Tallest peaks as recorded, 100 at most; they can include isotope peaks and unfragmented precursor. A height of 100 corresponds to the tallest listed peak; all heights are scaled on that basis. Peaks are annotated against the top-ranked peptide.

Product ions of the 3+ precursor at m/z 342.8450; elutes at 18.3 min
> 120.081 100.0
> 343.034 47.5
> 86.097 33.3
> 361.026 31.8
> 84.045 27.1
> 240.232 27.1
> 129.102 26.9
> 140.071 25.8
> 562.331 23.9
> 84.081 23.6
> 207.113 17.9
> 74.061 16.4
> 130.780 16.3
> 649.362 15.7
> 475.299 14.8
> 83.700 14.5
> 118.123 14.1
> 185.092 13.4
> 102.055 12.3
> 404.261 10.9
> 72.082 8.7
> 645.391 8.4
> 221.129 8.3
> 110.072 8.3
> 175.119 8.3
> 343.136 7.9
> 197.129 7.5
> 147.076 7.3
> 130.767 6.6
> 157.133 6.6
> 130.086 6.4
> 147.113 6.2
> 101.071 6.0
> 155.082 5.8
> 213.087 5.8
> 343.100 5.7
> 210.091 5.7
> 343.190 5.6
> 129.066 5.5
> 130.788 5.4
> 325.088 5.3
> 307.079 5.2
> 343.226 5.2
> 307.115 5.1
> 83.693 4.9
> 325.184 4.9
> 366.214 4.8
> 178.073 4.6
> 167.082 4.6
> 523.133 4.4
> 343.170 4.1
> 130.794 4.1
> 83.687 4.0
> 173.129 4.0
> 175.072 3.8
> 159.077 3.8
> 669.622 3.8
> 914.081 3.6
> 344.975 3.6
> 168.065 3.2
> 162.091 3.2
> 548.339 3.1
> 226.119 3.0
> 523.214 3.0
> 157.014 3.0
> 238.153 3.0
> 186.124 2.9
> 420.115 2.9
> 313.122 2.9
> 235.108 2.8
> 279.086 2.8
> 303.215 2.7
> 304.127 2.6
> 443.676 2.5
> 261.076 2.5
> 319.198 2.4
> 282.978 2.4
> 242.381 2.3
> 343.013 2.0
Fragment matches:
mz,ion
74.06,Imm-T
84.05,Imm-E-H2O
84.08,Imm-K-NH3
102.06,a1
120.08,Imm-F
175.12,y1
213.09,b2-H2O
238.15,y4 2+
303.22,y2
325.18,y6 2+
404.26,y3
475.30,y4
562.33,y5
649.36,y6
Match: ETFSSATKR (0.99)
Error: -1.0 ppm; Cleavages seen: 6 of 8; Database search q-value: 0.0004; Precursor neutral mass: 1025.513 Da

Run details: The sample under study is from Homo sapiens. Experimental condition: material: leukemic blasts; clinical group: acute myeloid leukemia; extract: MHC class I peptides. The spectra come from peptides that were not subjected to protease digestion. The instrument in this experiment was Q Exactive HF.